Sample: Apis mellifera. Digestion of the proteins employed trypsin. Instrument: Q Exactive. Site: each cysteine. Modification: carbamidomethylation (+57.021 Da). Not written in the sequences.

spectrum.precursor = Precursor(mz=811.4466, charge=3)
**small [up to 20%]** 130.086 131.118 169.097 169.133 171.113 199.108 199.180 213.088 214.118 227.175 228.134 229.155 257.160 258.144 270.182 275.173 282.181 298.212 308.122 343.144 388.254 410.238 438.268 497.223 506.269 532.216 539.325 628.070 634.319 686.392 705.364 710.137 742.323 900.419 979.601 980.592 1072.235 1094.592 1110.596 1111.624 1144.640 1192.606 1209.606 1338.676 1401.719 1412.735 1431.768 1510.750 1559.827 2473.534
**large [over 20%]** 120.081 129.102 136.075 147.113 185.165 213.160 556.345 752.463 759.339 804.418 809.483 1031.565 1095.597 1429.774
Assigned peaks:
147.113 → y1 +K
275.173 → y2 +Q
388.254 → y3 +I
556.345 → y5 +PA
752.463 → y7 +PV
809.483 → y8 +G
979.601 → y10 +GI
1110.596 → y22^2
213.160 → b2 +LV
270.182 → b3 +G
1209.606 → b12
1510.750 → b15 +IMG
129.102 → y1-H2O
130.086 → y1-NH3
257.160 → y2-H2O
258.144 → y2-NH3
539.325 → y5-NH3
185.165 → a2
169.097 → PA internal
171.113 → GI internal
228.134 → GIG internal
282.181 → PAI internal
308.122 → GYS internal
410.238 → PAIQ internal
136.075 → imm. Y
Best candidate: LVGYSVVGVEPSIMGIGPVPAIQK plus a sodium ion in place of a proton (+21.982 Da), site not determined
ID confidence: tentative, 40%
Not ruled out: other (tentative, 60%)
Neutral mass: 2431.318 Da